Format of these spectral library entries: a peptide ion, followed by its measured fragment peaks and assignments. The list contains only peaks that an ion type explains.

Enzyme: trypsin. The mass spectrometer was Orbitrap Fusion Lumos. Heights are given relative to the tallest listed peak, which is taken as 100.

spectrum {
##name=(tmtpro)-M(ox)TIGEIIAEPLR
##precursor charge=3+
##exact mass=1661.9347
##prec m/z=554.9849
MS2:
- 175.119/22% (y1)
- 187.071/14% (internal GE)
- 211.144/7% (internal PL)
- 298.140/6% (internal AEP)
- 300.155/10% (internal IGE)
- 305.214/14% (cleaved tag)
- 368.228/33% (y3-NH3)
- 385.255/49% (y3)
- 452.249/33% (b1)
- 489.298/11% (b2-CH4SO)
- 514.299/25% (y4)
- 535.286/11% (b2-H2O)
- 553.295/47% (b2)
- 585.333/100% (y5)
- 602.382/11% (b3-CH4SO)
- 666.380/22% (b3)
- 698.418/71% (y6)
- 723.402/23% (b4)
- 788.445/37% (b5-CH4SO)
- 811.501/18% (y7)
- 852.442/82% (b5)
- 965.527/10% (b6)
- 997.564/26% (y9)
- 998.570/27% (y9 iso1)
}
ID confidence: 99%

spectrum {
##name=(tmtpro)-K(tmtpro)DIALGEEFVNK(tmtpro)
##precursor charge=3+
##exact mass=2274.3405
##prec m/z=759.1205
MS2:
- 305.214/19% (cleaved tag)
- 426.775/80% (b2++)
- 451.320/41% (y1)
- 483.317/31% (b3++)
- 518.836/74% (b4++)
- 565.362/100% (y2)
- 575.378/54% (b5++)
- 603.889/27% (b6++)
- 664.431/47% (y3)
- 668.410/58% (b7++)
- 732.931/100% (b8++)
- 753.447/13% (prec-NH3+++)
- 806.465/60% (b9++)
- 811.500/33% (y4)
- 852.542/16% (b2)
- 855.999/19% (b10++)
- 940.543/20% (y5)
- 965.627/11% (b3)
- 1036.665/13% (b4)
- 1126.605/38% (y7)
- 1239.691/16% (y8)
- 1310.729/20% (y9)
- 1423.804/12% (y10)
}
ID confidence: 99%

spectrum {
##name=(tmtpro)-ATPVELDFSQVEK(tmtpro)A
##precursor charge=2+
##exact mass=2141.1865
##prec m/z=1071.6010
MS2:
- 305.214/26% (cleaved tag)
- 348.257/21% (a1)
- 376.252/72% (b1)
- 449.304/13% (a2)
- 477.299/100% (b2)
- 522.357/36% (y2)
- 651.399/26% (y3)
- 673.421/27% (b4)
- 750.469/24% (y4)
- 802.467/22% (b5)
- 915.550/16% (b6)
- 965.563/16% (y6)
- 1030.573/33% (b7)
- 1063.098/21% (prec-NH3++)
- 1112.620/13% (y7)
- 1665.897/20% (y12)
}
ID confidence: 99%

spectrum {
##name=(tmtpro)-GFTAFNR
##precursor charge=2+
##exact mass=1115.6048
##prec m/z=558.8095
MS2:
- 175.119/100% (y1)
- 272.135/25% (y2-NH3)
- 305.214/31% (cleaved tag)
- 491.293/60% (b2-H2O)
- 509.305/18% (b2)
- 592.341/17% (b3-H2O)
- 610.351/42% (b3)
- 681.389/80% (b4)
- 828.452/20% (b5)
}
ID confidence: 99%

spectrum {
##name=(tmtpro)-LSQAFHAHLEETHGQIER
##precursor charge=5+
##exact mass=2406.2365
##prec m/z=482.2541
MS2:
- 110.071/73% (Imm-H)
- 120.081/15% (Imm-F)
- 175.119/18% (y1)
- 209.103/26% (internal HA)
- 251.150/9% (internal HL)
- 285.134/16% (internal FH)
- 305.214/73% (cleaved tag)
- 356.171/20% (internal AFH)
- 370.195/37% (y6++)
- 390.303/33% (a1)
- 417.245/17% (y3)
- 418.298/100% (b1)
- 420.719/17% (y7++)
- 485.236/8% (y8++)
- 487.320/28% (b2-H2O)
- 505.329/35% (b2)
- 519.589/25% (y13+++)
- 519.923/33% (y13+++ iso1)
- 540.756/11% (y9-H2O++)
- 545.304/14% (y4)
- 592.289/11% (y15+++)
- 592.625/16% (y15+++ iso1)
- 602.325/100% (y5)
- 606.304/20% (y10++)
- 633.388/15% (b3)
- 674.833/30% (y11++)
- 704.426/8% (b4)
- 710.352/25% (y12++)
- 739.384/28% (y6)
- 778.882/9% (y13++)
- 840.432/13% (y7)
- 969.475/14% (y8)
- 1098.517/23% (y9)
- 1211.596/15% (y10)
}
ID confidence: 99%